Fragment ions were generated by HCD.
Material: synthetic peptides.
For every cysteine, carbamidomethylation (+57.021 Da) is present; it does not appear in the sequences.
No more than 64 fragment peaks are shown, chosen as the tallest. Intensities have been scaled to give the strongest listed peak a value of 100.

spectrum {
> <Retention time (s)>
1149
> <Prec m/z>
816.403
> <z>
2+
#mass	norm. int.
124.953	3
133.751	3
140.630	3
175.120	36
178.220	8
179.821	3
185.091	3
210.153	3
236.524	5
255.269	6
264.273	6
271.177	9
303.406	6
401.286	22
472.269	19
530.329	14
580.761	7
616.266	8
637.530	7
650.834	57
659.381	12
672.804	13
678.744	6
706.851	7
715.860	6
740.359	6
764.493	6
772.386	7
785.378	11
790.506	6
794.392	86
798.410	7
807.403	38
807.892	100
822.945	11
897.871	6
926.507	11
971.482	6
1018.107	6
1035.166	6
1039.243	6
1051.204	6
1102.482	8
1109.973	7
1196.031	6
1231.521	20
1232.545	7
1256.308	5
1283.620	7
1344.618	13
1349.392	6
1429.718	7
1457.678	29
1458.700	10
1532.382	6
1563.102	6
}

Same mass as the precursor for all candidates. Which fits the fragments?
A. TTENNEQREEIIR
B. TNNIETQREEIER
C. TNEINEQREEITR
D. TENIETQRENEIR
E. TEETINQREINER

A, peptide TTENNEQREEIIR. Counting the matched b and y ions gives 13 for A, 2 for B, 2 for C, 4 for D and 2 for E.

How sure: 0.99
Annotated peaks: {"807.892": "p-NH3^2", "650.834": "y10^2", "807.403": "p-H2O^2", "175.120": "y1", "1457.678": "b12", "401.286": "y3", "1231.521": "b10", "472.269": "y7^2", "530.329": "y4", "672.804": "b11^2", "1344.618": "b11", "659.381": "y5", "926.507": "y7-NH3", "271.177": "y2-NH3", "616.266": "b10^2", "1102.482": "b9", "706.851": "y11-NH3^2", "1283.620": "y10-NH3", "1429.718": "y11", "185.091": "b2-H2O"}